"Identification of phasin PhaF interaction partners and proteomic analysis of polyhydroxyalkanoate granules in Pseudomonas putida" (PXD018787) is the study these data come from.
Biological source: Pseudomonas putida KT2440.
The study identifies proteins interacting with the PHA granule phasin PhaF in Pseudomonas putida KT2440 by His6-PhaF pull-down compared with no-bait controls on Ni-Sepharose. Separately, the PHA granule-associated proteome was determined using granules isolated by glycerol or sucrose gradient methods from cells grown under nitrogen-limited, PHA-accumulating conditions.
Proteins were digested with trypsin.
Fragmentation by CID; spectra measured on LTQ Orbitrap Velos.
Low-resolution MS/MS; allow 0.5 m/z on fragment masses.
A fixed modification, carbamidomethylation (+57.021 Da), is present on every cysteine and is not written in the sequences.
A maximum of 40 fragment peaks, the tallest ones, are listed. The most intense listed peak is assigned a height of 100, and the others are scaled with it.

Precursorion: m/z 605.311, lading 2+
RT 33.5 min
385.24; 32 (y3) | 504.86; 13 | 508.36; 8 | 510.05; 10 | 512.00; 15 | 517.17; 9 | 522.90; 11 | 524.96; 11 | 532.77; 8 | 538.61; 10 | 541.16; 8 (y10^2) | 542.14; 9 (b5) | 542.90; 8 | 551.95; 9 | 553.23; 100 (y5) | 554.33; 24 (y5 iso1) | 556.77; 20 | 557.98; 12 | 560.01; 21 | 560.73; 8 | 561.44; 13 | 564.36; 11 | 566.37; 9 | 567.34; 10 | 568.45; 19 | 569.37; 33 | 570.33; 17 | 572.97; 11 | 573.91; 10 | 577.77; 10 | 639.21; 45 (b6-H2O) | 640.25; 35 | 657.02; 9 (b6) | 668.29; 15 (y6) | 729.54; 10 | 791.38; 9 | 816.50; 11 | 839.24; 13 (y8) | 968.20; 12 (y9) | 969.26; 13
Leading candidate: QIEGNDPAPLR
Conf.: high, 99%
Modifications: none
Elemental formula: C51H84N16O18
Explained intensity: 40%
Cleavages seen: 6 of 10
Protein match: DUF2066 domain-containing protein (PP_1666, Q88MA8)
Protein's organism: Pseudomonas putida
Order taken from the database: G4-N5, P7-A8, P9-R11